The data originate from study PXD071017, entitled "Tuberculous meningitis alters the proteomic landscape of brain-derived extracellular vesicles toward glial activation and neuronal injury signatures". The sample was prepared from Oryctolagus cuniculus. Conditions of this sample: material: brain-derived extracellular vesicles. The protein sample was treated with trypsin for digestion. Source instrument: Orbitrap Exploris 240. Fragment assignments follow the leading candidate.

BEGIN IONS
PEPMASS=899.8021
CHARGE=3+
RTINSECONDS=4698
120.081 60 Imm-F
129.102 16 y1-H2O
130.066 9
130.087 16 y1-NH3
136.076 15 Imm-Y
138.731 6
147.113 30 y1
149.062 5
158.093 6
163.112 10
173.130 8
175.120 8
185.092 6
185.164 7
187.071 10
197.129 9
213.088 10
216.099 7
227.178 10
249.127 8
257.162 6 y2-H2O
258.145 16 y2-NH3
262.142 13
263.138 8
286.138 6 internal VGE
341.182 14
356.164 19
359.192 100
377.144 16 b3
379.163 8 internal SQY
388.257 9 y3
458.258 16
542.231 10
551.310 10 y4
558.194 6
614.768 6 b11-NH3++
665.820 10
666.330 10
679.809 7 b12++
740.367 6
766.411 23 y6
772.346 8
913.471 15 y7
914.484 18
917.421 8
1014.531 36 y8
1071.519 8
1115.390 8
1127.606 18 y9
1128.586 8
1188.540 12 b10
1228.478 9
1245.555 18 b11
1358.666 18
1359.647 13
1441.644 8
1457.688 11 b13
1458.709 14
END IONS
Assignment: FNDVGEEHFIGLVLITFSQYLQK, probability 0.99
Mods: none | Chemical formula: C127H189N29O36 | Calculated mass: 2696.3850 Da | Explained intensity: 44% | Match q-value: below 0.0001 | Precursor neutral mass: 2696.384 Da